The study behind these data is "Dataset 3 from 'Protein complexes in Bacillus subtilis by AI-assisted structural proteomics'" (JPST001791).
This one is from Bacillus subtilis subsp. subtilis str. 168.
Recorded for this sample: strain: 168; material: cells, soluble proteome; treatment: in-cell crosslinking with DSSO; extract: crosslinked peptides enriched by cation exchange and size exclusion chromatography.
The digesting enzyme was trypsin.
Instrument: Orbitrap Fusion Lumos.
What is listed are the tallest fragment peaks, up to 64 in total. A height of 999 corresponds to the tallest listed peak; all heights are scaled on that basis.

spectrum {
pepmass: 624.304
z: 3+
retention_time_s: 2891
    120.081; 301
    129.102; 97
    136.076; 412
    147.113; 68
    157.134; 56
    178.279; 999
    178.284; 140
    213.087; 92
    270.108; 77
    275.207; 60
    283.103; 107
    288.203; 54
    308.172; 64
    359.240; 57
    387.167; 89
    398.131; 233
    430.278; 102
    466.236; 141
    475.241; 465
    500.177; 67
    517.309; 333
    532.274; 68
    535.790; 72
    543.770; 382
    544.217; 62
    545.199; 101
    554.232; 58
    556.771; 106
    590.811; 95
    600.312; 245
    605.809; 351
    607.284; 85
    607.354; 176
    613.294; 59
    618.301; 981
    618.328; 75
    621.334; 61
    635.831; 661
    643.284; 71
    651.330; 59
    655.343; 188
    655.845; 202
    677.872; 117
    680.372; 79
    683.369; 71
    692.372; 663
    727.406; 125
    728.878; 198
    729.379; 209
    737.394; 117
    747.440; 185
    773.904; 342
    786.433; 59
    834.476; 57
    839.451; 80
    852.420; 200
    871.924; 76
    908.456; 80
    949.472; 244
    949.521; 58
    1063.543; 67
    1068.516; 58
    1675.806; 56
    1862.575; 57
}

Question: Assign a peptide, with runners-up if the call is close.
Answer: QGNDFVFDNSPDFLKK 0.99

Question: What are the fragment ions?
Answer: imm. F (120.081), y1-H2O (129.102), y1 (147.113), y2 (275.207), b3-NH3 (283.103), b4-NH3 (398.131), y9^2 (532.274), b5-H2O (544.217), b5-NH3 (545.199), y10^2 (605.809), prec-H2O^3 (618.301), b6-H2O (643.284), y11^2 (655.343), y11^2 13C (655.845), y12^2 (728.878), y12^2 13C (729.379), y6 (747.440), y7 (834.476), y15^2 (871.924), y9 (1063.543)

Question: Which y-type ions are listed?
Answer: y1, y2, y6, y7, y9, y10, y11, y12 and y15.

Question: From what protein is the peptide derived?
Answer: Aldo-keto reductase IolS (iolS, P46336), residues 90 to 105.

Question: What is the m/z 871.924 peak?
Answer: m/z 871.924 = y15^2; the last 15 residues (GNDFVFDNSPDFLKK), charge 2+.

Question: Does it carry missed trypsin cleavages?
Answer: The peptide has 1, after K15.